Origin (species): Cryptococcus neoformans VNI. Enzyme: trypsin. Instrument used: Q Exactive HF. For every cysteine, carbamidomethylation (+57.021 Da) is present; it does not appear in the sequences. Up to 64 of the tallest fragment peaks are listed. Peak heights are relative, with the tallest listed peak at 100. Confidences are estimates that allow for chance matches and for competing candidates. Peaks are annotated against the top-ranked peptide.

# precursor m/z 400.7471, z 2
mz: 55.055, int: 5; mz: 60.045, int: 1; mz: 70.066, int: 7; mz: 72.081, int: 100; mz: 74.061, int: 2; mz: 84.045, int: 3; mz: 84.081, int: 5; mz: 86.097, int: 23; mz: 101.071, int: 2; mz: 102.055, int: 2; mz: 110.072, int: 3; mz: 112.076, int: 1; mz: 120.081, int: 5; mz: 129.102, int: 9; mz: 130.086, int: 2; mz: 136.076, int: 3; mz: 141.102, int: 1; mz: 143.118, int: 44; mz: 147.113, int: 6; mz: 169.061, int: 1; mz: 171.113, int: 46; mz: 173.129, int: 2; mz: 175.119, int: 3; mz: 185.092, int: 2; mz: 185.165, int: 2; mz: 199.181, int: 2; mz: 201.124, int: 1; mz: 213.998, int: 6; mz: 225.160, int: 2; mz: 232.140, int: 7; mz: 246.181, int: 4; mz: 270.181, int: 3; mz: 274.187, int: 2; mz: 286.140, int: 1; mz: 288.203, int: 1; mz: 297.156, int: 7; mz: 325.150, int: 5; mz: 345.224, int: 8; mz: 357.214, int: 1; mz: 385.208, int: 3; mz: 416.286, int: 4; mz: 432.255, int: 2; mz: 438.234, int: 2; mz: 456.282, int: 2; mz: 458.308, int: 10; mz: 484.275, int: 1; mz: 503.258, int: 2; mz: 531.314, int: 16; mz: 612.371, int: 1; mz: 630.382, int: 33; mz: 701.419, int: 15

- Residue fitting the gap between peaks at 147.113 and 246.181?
  Delta = 99.068; match: valine (V) (residue mass 99.068).

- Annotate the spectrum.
  y(1) +K (147.113); y(2) +V (246.181); y(4) +GL (416.286); y(5) +D (531.314); y(6) +V (630.382); y(7) +A (701.419); b(2) +VA (171.113); b(3) +V (270.181); b(4) +D (385.208); y(1)-H2O (129.102); y(1)-NH3 (130.086); y(6)-H2O (612.371); a(2) (143.118); a(4) (357.214); int. AVD (286.140); imm(V) (72.081); imm(K-NH3) (84.081); imm(L/I) (86.097)

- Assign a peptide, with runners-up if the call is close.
  1. VAVDGLVK (confidence 0.99)

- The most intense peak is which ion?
  The annotation at m/z 72.081 is imm(V), which stands for the immonium ion of valine.

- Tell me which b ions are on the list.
  b2, b3 and b4.

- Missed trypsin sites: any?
  Missed sites: 0.